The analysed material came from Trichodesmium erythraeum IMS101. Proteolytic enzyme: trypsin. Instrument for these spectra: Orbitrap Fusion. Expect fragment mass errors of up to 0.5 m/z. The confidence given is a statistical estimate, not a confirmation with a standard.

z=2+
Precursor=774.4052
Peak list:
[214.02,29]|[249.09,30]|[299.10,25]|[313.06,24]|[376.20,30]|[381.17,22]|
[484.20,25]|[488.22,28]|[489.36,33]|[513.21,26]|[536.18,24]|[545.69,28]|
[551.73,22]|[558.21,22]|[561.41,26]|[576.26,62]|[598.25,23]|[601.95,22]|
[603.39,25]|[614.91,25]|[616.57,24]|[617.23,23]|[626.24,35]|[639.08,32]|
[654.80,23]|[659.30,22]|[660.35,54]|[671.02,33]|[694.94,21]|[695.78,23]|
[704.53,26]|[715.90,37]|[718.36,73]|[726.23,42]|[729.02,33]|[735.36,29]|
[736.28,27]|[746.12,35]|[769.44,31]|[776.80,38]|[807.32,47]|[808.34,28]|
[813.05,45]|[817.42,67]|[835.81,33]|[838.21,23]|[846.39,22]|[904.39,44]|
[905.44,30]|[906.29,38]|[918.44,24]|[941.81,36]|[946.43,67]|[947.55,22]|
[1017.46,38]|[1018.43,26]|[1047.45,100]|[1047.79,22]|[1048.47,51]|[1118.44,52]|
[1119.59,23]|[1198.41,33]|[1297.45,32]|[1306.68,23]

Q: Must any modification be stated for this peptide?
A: None.

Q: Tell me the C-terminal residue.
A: Arginine (R).

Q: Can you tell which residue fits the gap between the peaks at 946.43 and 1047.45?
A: For a gap of 101.02, the match is threonine (T), with residue mass 101.05.

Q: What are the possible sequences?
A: IGASTATEVTQVQSR
How sure: high, 99%
Other possibilities: none in contention

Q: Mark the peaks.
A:
* 214.02 = a3
* 484.20 = b6-NH3
* 489.36 = y4
* 617.23 = y5
* 718.36 = y6
* 817.42 = y7
* 946.43 = y8
* 947.55 = y8 iso1
* 1047.45 = y9
* 1118.44 = y10
* 1119.59 = y10 iso1
* 1306.68 = y12